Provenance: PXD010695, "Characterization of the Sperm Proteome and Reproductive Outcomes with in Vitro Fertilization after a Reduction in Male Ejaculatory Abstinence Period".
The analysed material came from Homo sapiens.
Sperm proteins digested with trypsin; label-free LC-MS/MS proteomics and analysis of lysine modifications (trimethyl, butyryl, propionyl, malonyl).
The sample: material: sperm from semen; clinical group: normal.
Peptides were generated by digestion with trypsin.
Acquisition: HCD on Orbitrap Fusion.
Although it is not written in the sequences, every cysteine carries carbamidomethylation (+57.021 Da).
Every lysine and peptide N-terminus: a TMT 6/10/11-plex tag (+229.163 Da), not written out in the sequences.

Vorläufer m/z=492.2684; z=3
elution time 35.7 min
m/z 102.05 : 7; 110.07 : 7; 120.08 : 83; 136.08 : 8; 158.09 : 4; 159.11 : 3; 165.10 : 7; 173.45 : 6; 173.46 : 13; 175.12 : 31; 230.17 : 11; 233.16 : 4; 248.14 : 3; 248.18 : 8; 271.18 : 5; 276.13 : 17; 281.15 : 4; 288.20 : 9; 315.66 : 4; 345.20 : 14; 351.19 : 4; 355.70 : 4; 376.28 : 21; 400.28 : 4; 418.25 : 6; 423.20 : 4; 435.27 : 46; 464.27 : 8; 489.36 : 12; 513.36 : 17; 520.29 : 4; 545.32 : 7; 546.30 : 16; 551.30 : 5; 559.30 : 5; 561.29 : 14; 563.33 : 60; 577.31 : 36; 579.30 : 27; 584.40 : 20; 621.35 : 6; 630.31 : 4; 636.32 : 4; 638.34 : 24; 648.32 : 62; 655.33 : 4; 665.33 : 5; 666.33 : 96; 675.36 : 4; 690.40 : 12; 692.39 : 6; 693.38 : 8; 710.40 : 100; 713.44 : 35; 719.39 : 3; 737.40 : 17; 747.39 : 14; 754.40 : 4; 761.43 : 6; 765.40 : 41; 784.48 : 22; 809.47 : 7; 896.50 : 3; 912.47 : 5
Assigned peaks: y5 710.40, b4 666.33, immonium F 120.08, b4-H2O 648.32, y4 563.33, y3 435.27, b5 765.40, y1 175.12, b3 579.30, a4 638.34, a5 737.40, int. FQ 276.13, y4-NH3 546.30, b1 345.20, b3-H2O 561.29, b5-H2O 747.39, tag ion 230.17, y2 288.20, y5-NH3 693.38, a2 464.27, y6 809.47, y4-H2O 545.32, y3-NH3 418.25, b6 912.47, a3 551.30, y2-NH3 271.18, y1-NH3 158.09, y5++ 355.70, int. FQF 423.20, int. FQ-CO 248.14, y7 896.50
Match: DFSSVFQFLR, very strong
Modified residues: only the fixed ones; Chemical formula: C67[13C]4H104N15[15N]O18; Calculated monoisotopic mass: 1473.7819 Da; Precursor mass error: +1.0 ppm; Explained intensity: 71%; Bond coverage: 8 of 9; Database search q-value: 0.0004; Protein match: 3-hydroxyisobutyrate dehydrogenase, mitochondrial (HIBADH, P31937); Protein positions: 322-331; Observed mass: 1473.783 Da